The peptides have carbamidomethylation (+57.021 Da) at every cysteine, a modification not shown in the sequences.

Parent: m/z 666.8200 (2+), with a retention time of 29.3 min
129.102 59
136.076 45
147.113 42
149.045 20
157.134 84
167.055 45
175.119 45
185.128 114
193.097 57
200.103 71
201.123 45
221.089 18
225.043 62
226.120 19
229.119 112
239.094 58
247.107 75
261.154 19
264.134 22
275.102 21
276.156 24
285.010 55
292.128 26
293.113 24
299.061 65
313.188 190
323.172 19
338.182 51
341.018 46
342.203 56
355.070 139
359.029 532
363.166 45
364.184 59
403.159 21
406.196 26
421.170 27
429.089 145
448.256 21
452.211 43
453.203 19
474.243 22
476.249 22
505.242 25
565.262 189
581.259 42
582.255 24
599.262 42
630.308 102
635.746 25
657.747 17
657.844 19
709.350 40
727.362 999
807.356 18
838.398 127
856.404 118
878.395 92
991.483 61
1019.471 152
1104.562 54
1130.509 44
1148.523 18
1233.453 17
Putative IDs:
- LAQYEPPQEEK as its M+1 isotope, probability 85%
- another sequence or form, probability 15%
PTMs: none
Molecular formula: C59H90N14O21
Backbone bonds with an ion: 7 of 10
Protein match: c-Myc-binding protein (MYCBP, Q99417)
Location: 90-100
Order taken from the database: L1-A2, P7-E9
Annotation: y(1)-H2O (129.102); Imm-Y (136.076); y(1) (147.113); a(2) (157.134); b(2) (185.128); int AQ (200.103); int PQ (226.120); int QY-CO (264.134); int YE-H2O (275.102); y(2) (276.156); int QY (292.128); int YE (293.113); b(3) (313.188); int PPQ (323.172); int AQY (363.166); y(6)^2+ (364.184); int QYE-H2O (403.159); int QYE (421.170); a(4) (448.256); int EPPQ (452.211); b(4) (476.249); y(9)-H2O^2+ (565.262); int PPQEE (581.259); y(5) (630.308); y(6)-H2O (709.350); y(6) (727.362); y(7)-H2O (838.398); y(7) (856.404); y(8) (1019.471); y(9)-NH3 (1130.509)

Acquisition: Species of origin: Homo sapiens. Digest: trypsin. Frag. method: HCD.